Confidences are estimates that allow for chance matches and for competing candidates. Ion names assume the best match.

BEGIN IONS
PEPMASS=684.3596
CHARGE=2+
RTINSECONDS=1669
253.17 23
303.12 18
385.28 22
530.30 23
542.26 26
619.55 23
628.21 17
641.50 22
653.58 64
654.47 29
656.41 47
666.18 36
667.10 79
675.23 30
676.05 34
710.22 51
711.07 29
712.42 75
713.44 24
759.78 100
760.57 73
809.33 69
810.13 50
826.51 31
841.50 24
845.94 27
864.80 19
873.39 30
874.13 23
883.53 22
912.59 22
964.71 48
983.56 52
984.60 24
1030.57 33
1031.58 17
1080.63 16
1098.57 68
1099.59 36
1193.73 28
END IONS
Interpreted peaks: 253.17 (b2-NH3) | 385.28 (b3) | 542.26 (y4) | 628.21 (y11(2+)) | 641.50 (y5) | 656.41 (b6) | 675.23 (parent-H2O(2+)) | 712.42 (y6) | 713.44 (y6 isotope) | 826.51 (b8) | 841.50 (y7) | 883.53 (b9) | 912.59 (y8) | 983.56 (y9) | 984.60 (y9 isotope) | 1030.57 (b10) | 1031.58 (b10 isotope) | 1080.63 (y10-H2O) | 1098.57 (y10) | 1099.59 (y10 isotope) | 1193.73 (b11)
Peptide: LRDAAEAVGFYR (confidence 99%)
Monoisotopic mass: 1366.6993 Da
Precursor mass error: +3.9 ppm
Explained intensity: 44%
Bonds covered: 11 of 11
Protein match: Hydrophilic compounds import ATP-binding/permease protein BacA (bacA, P9WQI9)
Location: 293-304
Protein's organism: Mycobacterium tuberculosis
Neutral mass: 1366.705 Da
Stretches of unproven order: none

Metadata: The sample under study is from Mycobacterium tuberculosis variant bovis BCG. The proteomes of membrane vesicles (extracellular vesicles) from Mycobacterium bovis BCG were compared between two culture conditions: static culture in Sauton's medium, used for vaccine production, and planktonic culture in Mueller-Hinton II broth. Two samples came from each condition. Recorded for this sample: strain: BCG; material: membrane vesicles; extract: SDS-PAGE in-gel tryptic digest. Proteolysis: trypsin. The experiment used LTQ Orbitrap Velos Pro as its mass spectrometer. Fragment m/z values are accurate only to about 0.5.